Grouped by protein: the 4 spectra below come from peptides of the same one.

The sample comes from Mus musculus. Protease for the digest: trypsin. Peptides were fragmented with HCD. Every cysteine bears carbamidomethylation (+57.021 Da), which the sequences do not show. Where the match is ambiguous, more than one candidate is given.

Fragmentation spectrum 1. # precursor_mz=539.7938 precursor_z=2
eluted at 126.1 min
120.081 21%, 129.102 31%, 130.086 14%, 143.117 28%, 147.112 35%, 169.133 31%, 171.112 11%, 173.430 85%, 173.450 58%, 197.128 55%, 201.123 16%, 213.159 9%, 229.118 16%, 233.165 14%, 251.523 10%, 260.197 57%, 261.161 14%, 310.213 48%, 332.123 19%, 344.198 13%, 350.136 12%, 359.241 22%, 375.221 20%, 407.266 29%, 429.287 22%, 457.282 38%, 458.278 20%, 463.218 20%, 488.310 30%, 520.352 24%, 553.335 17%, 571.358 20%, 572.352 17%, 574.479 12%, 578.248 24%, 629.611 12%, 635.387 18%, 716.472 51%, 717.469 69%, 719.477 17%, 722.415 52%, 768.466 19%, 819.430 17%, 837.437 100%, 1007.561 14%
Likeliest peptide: AGLDSFLDIK
Reliability: almost certain
Also possible: none in contention
What each peak is: {"y1 +K": 147.112, "y2 +I": 260.197, "y3 +D": 375.221, "y4 +L": 488.310, "y5 +F": 635.387, "y6 +S": 722.415, "y7 +D": 837.437, "y1-H2O": 129.102, "y1-NH3": 130.086, "y7-H2O": 819.430, "int. DSF-H2O": 332.123, "int. DSF": 350.136, "int. LDSF": 463.218, "imm. F": 120.081}

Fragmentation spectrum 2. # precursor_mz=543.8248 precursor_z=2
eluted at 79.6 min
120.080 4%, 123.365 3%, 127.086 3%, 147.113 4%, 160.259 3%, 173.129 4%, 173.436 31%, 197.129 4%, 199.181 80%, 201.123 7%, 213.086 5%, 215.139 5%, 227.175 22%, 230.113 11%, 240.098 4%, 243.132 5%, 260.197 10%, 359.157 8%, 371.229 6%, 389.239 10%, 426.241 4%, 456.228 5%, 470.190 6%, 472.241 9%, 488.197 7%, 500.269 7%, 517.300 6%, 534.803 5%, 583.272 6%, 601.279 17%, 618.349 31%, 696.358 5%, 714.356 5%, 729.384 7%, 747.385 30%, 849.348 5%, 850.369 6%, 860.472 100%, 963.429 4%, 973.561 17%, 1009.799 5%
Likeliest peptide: IILETQELK
Reliability: almost certain
Also possible: none in contention
What each peak is: {"y1 +K": 147.113, "y2 +L": 260.197, "y3 +E": 389.239, "y4 +Q": 517.300, "y5 +T": 618.349, "y6 +E": 747.385, "y7 +L": 860.472, "y8 +I": 973.561, "b2 +II": 227.175, "y3-H2O": 371.229, "y4-NH3": 500.269, "y6-H2O": 729.384, "a2": 199.181, "int. LE-CO": 215.139, "int. TQ": 230.113, "int. LE": 243.132, "int. ETQ": 359.157, "int. LETQ": 472.241, "int. ETQE": 488.197}

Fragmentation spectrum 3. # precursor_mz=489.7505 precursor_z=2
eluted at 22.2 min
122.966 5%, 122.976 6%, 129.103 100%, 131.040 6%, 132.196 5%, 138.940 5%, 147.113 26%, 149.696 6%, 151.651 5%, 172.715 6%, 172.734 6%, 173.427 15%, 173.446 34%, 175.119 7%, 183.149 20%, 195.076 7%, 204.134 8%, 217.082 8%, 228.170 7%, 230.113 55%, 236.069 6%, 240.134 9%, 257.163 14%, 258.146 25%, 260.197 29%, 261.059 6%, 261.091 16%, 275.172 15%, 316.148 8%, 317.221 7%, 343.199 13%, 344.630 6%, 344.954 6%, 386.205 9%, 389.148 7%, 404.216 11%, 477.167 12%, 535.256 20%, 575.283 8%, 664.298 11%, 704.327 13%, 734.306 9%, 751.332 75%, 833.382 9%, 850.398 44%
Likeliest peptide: KVSEMEQK
Reliability: almost certain
Also possible: none in contention
What each peak is: {"y1 +K": 147.113, "y2 +Q": 275.172, "y3 +E": 404.216, "y4 +M": 535.256, "y5 +E": 664.298, "y6 +S": 751.332, "y7 +V": 850.398, "b2 +KV": 228.170, "b5 +SEM": 575.283, "b6 +E": 704.327, "y1-H2O": 129.103, "y2-H2O": 257.163, "y2-NH3": 258.146, "y3-H2O": 386.205, "y6-NH3": 734.306, "y7-NH3": 833.382, "int. VSE": 316.148, "int. MEQ": 389.148, "int. SEME": 477.167}

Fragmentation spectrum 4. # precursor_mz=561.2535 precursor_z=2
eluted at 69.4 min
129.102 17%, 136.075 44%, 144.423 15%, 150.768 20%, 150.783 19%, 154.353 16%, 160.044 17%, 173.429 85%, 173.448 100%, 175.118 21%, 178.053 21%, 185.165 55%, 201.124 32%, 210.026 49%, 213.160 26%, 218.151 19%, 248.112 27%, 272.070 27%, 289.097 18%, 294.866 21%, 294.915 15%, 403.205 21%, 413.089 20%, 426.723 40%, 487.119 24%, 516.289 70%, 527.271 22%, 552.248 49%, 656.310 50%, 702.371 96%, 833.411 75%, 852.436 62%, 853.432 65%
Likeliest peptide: QCMWLNNR
Reliability: almost certain
Also possible: none in contention
What each peak is: {"y1 +R": 175.118, "y3 +NN": 403.205, "y4 +L": 516.289, "y5 +W": 702.371, "y6 +M": 833.411, "b2 +QC": 289.097, "b2-NH3": 272.070, "prec-H2O 2+": 552.248}

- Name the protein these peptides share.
  Coiled-coil domain-containing protein 73 (Ccdc73, Q8CDM4).

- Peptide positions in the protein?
  IILETQELK (59-67), KVSEMEQK (140-147), AGLDSFLDIK (627-636), QCMWLNNR (822-829).

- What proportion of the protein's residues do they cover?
  Coverage 3% (35/1066 residues).